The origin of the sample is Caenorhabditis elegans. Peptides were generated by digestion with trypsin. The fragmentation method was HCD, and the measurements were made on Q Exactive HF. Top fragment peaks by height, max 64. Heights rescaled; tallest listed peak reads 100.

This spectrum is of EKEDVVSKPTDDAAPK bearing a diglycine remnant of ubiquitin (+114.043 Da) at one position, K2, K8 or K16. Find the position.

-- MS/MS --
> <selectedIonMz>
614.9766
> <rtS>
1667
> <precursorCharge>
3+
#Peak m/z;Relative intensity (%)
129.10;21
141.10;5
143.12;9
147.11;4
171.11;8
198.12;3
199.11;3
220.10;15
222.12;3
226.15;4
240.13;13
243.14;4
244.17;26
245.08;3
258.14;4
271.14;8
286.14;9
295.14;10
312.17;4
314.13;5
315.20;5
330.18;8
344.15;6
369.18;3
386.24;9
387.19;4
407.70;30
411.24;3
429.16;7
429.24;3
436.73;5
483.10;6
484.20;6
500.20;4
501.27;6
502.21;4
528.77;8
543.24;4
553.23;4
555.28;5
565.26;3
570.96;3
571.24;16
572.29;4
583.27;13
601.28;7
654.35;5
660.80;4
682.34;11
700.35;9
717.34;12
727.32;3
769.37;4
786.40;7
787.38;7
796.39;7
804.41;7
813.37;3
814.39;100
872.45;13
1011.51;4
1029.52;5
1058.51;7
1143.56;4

A modification at K8 accounts for y9++ at 528.77, b6+ at 700.35 and b7+ at 787.38, whereas one at K2 does not. K8, not K16, is consistent with y2+ at 244.17, y8++ at 407.70 and y8+ at 814.39. Localized to K8: EKEDVVSK[GG]PTDDAAPK.

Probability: 0.99
Interpreted peaks: [(814.39, "y8+"), (407.70, "y8++"), (244.17, "y2+"), (129.10, "y1-H2O+"), (571.24, "int PTDDAA"), (240.13, "b2-H2O+"), (583.27, "b5-H2O+"), (717.34, "y7+"), (682.34, "b6-H2O+"), (700.35, "b6+"), (386.24, "y4+"), (528.77, "y9++"), (171.11, "int PT-CO"), (330.18, "int SK[GG]"), (787.38, "b7+"), (601.28, "b5+"), (796.39, "y8-H2O+"), (429.16, "int PTDD"), (344.15, "int EDV"), (484.20, "b4-H2O+"), (501.27, "y5+"), (315.20, "y3+"), (1029.52, "b8+"), (555.28, "b9-NH3++"), (314.13, "int PTD"), (312.17, "int SK[GG]-H2O"), (226.15, "y2-H2O+"), (258.14, "b2+"), (769.37, "b7-H2O+"), (1143.56, "y10+"), (147.11, "y1+"), (1011.51, "b8-H2O+"), (502.21, "b4+"), (387.19, "b3+"), (572.29, "y10++"), (500.20, "int PTDDA"), (369.18, "b3-H2O+"), (411.24, "int VSK[GG]-H2O"), (429.24, "int VSK[GG]"), (245.08, "int ED"), (199.11, "int PT")]